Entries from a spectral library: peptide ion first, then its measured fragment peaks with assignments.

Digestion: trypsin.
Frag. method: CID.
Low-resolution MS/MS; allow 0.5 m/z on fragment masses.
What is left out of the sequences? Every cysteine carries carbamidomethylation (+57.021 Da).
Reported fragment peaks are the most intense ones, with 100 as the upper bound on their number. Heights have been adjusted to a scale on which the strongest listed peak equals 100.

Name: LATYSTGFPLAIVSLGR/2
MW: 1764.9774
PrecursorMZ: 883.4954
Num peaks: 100
432.13 12 y4
490.24 8
531.19 19 y5
532.29 10
637.30 8 b6
644.40 9 y6
688.70 8
703.26 9
706.13 8
715.49 17 y7
728.16 9
752.29 15
753.91 9
763.52 10
765.17 10
773.42 9
778.27 9
782.90 9
783.99 8
789.28 8
800.74 20
801.48 33
802.34 9
804.29 13
805.36 22
806.35 17
809.49 10
812.60 17
813.51 11
816.40 14
817.39 8
819.72 8
821.65 13
823.30 33 b8-H2O
824.43 12 b8-H2O M+1
825.26 11
826.17 10
829.16 11
830.26 9
831.16 17
833.31 13
834.40 23
835.67 8
836.77 16
838.82 13
841.37 23 b8
842.44 29
843.40 13
844.18 9
847.72 14
848.38 9
849.34 30
850.10 9
851.04 12
852.36 9
855.72 9
856.59 57
857.68 12
859.48 9
862.20 9
863.06 10
864.34 14
865.67 64
866.60 44
868.49 10
871.36 45
872.30 18
873.69 27
874.56 37 p-H2O++
907.13 9
909.47 9
925.53 100 y9
926.51 30 y9 M+1
937.51 9
946.28 10
972.29 9
980.71 9
987.10 8
1014.95 10
1023.16 9
1028.57 9
1029.45 23
1030.48 33
1057.18 10
1064.10 8
1072.62 27 y10
1073.65 16 y10 M+1
1111.32 18
1129.61 33 y11
1130.67 13 y11 M+1
1160.23 17
1222.61 13
1224.34 11
1230.70 23 y12
1231.73 15 y12 M+1
1235.67 9 b12
1236.54 12
1258.69 8
1317.68 20 y13
1374.54 10
Confidence in the match: 99%

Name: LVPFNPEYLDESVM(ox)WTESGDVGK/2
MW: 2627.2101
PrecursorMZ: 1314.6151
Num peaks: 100
723.40 10
724.48 4
792.37 3 y8
852.50 2
888.79 4
973.89 3
976.41 2
978.47 3 y9
991.54 2
1010.47 2
1029.60 8
1057.61 2
1090.13 3
1103.34 2
1124.63 2
1125.40 6 y10
1135.37 3
1142.03 3
1147.78 2
1160.23 3
1176.47 10
1182.81 2
1185.96 4
1187.96 2
1189.80 3
1191.30 4
1194.57 2
1198.34 2
1199.47 3
1200.67 4
1208.70 100 y21++
1209.59 6
1210.49 3
1214.36 5
1215.19 4
1224.46 4 y11
1226.08 3
1226.70 2
1232.34 4
1233.21 4
1235.42 3
1240.92 2
1242.38 2
1247.15 3
1248.42 2
1252.53 2
1255.96 3
1260.58 7
1262.13 2
1264.42 5
1265.53 6
1266.70 3
1268.77 5
1270.37 4
1271.72 4
1273.10 7
1274.33 9
1275.24 5
1276.44 2
1279.65 7
1280.79 10
1281.83 4
1282.53 6
1284.77 7
1286.36 3
1287.17 8
1288.00 4
1288.80 2
1289.72 4
1291.37 2
1292.04 2
1294.15 3
1295.59 3
1296.84 2
1298.14 2
1334.33 3
1344.35 3
1346.68 5
1385.61 2
1404.69 5 b12
1417.61 2
1440.63 7 y13
1441.62 2 y13 M+1
1478.52 3
1487.89 2
1534.14 2
1555.67 5 y14
1556.62 5 y14 M+1
1566.72 3
1571.57 3
1598.66 2
1600.83 5
1607.27 4
1622.89 2
1668.73 3 y15
1734.17 3
1819.78 2 b15-NH3
1831.62 3
1886.72 3
1887.93 3
Confidence in the match: 99%

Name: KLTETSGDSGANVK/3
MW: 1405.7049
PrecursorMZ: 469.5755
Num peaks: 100
173.12 7
185.08 4
201.16 6
213.07 3
242.17 3 b2
288.22 9 y6++
312.86 5
318.81 3
321.76 13
327.88 6
330.66 4
336.67 4
341.17 3
345.71 6
347.19 5
350.17 7
354.35 12
359.22 4
360.27 5 y3
361.12 5
363.31 19
365.31 19 y8-H2O++
369.75 43
370.79 5
374.13 4
391.90 3
404.46 3
407.85 5
408.80 12
409.67 3
415.34 5
416.13 10
416.82 22 b8++
417.92 10
418.88 3
419.95 10
421.20 6
428.32 7
431.23 14 y4
432.21 7
434.23 10
436.37 3
437.95 7
438.76 4
441.78 5
442.90 8
443.73 4
445.98 3
447.28 4
447.98 3
448.98 7
451.03 11
451.86 41
452.55 9
453.21 7
457.70 85
459.02 9
460.31 100 b9++
461.25 15
463.54 67 p-H2O+++
464.31 6
479.99 6
488.31 25 y5
489.24 10 y5 M+1
507.15 6
515.44 5
517.34 8
523.46 3
524.23 3
555.32 3 b5-H2O
556.43 3
572.30 3
573.32 13 b5
574.31 10
575.26 11 y6
576.25 5 y6 M+1
578.22 17
592.17 3
621.89 8 b13-H2O++
630.60 5
631.24 6
642.27 5
654.38 6
655.34 4
660.38 12 b6
661.28 5 b6 M+1
672.30 4
690.24 3 y7
691.31 3
717.40 3 b7
718.42 3
725.42 15
726.49 6
729.36 9 y8-H2O
730.33 5
738.26 33
739.31 13
740.33 3
747.31 4 y8
832.31 5 b8
Confidence in the match: 99%